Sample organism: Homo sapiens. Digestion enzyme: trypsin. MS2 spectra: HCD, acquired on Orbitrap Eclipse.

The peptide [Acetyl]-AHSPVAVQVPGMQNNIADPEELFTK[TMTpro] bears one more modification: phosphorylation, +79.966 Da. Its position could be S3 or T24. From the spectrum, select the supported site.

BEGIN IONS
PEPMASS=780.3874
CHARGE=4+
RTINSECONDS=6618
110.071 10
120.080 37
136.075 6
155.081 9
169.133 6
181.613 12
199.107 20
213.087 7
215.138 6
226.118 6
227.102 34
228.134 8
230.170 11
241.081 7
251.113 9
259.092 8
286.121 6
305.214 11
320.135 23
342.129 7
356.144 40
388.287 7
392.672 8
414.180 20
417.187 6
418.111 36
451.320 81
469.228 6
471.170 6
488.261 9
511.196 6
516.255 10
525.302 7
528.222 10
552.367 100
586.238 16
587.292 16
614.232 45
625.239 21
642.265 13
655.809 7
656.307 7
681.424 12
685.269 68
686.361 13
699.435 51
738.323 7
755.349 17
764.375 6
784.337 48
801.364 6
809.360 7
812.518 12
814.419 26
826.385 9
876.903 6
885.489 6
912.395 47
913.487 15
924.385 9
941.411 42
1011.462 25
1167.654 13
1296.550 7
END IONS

The site turns out to be S3: [Acetyl]-AHS[Phospho]PVAVQVPGMQNNIADPEELFTK[TMTpro]. Evidence: y2 at 552.367, b6 at 685.269 and y3 at 699.435. Fits S3. Does not fit T24.

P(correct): 99%
Fragment assignments: 110.071 = immonium H; 120.080 = immonium F; 155.081 = internal-PG; 199.107 = internal-PE-CO; 213.087 = internal-DP; 227.102 = internal-PE; 228.134 = internal-VQ; 241.081 = internal-EE-H2O; 251.113 = b2; 259.092 = internal-EE; 286.121 = internal-PGM; 305.214 = cleaved tag; 320.135 = b3-H3PO4; 342.129 = internal-DPE; 356.144 = internal-PEE; 392.672 = b7^2; 414.180 = internal-PGMQ; 417.187 = b4-H3PO4; 418.111 = b3; 451.320 = y1; 469.228 = internal-PEEL; 471.170 = internal-DPEE; 516.255 = b5-H3PO4; 528.222 = internal-PGMQN; 552.367 = y2; 586.238 = a5; 587.292 = b6-H3PO4; 614.232 = b5; 642.265 = internal-PGMQNN; 681.424 = y3-H2O; 685.269 = b6; 686.361 = b7-H3PO4; 699.435 = y3; 784.337 = b7; 812.518 = y4; 814.419 = b8-H3PO4; 912.395 = b8; 913.487 = b9-H3PO4; 1011.462 = b9; 1167.654 = y7